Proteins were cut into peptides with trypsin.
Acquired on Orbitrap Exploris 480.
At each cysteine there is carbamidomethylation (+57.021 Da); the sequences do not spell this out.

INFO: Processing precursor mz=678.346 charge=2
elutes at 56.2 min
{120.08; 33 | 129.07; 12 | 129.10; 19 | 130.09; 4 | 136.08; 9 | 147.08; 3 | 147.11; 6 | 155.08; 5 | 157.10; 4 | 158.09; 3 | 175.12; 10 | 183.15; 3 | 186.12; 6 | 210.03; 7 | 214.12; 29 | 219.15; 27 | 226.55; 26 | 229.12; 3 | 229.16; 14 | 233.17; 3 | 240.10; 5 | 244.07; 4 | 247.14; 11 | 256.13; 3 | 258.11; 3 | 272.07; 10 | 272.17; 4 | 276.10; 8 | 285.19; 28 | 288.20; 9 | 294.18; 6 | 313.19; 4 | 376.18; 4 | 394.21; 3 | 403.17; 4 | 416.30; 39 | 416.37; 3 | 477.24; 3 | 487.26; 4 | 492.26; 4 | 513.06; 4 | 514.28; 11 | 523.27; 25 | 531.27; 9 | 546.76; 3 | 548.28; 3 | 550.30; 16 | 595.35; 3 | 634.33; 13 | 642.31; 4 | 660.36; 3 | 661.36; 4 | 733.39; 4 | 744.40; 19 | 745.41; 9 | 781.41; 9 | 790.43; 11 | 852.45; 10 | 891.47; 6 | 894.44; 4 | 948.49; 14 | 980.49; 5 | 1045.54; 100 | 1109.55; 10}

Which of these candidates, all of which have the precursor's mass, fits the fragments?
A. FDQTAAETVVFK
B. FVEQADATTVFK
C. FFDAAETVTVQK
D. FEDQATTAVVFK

FVEQADATTVFK (B). Per candidate, the matched b and y ions number 2 for A, 8 for B, 2 for C and 2 for D.

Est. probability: 99%
Fragment annotation: y1 +K = 147.11; y2 +F = 294.18; y5 +TTV = 595.35; y7 +DA = 781.41; y8 +A = 852.45; y10 +EQ = 1109.55; b2 +FV = 247.14; b3 +E = 376.18; y1-H2O = 129.10; y1-NH3 = 130.09; y10-NH3++ = 546.76; a2 = 219.15; imm. F = 120.08